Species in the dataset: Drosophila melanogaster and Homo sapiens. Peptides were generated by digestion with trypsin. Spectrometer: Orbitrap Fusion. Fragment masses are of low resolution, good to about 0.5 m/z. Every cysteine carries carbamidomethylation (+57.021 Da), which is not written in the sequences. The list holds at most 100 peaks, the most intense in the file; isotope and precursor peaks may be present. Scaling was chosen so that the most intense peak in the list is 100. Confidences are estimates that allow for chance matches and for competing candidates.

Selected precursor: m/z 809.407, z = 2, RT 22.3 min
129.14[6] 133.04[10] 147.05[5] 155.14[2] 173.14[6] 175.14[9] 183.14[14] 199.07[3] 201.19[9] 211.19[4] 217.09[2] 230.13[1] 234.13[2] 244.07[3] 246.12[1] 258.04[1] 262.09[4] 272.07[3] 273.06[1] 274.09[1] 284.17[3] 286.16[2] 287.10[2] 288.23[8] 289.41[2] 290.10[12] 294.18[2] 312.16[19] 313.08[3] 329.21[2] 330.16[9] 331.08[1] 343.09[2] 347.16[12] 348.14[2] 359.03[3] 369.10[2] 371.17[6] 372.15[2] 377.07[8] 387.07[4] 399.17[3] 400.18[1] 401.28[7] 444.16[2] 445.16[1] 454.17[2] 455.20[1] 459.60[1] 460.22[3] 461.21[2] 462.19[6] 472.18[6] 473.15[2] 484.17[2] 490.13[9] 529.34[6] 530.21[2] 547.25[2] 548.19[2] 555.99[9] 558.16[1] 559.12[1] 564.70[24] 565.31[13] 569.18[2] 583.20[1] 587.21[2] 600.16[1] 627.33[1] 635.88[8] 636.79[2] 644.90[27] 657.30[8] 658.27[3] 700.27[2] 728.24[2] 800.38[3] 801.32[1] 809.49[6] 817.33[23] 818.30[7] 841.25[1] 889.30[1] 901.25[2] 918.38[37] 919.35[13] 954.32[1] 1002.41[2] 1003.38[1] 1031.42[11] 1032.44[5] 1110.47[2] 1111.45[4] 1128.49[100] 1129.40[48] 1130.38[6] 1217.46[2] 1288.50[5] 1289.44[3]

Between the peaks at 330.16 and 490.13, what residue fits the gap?
Here the gap is 159.97, a match for cysteine (C) with carbamidomethylation with its residue mass of 160.03.

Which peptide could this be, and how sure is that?
1. LSECPLTCQQLLR | confident, 99%

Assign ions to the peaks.
mz,ion
1128.49,y9
1129.40,y9 isotope
918.38,y7
644.90,y10++
564.70,y9++
817.33,y6
312.16,b3-H2O
183.14,b2-H2O
919.35,y7 isotope
1031.42,y8
175.14,y1
201.19,b2
490.13,b4
330.16,b3
555.99,y9-H2O++
288.23,y2
635.88,y10-H2O++
657.30,y5
818.30,y6 isotope
401.28,y3
472.18,b4-H2O
173.14,a2
529.34,y4
462.19,a4
1288.50,y10
1032.44,y8 isotope
1111.45,y9-NH3
1289.44,y10 isotope
658.27,y5 isotope
587.21,b5
1110.47,y9-H2O
1217.46,b10
473.15,b4-H2O isotope
530.21,y4 isotope

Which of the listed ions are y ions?
y1, y2, y3, y4, y5, y6, y7, y8, y9 and y10.

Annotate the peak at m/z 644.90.
The peak at m/z 644.90 belongs to y10++, i.e. the last 10 residues (CPLTCQQLLR), charge 2+.

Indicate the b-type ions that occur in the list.
b2, b3, b4, b5 and b10.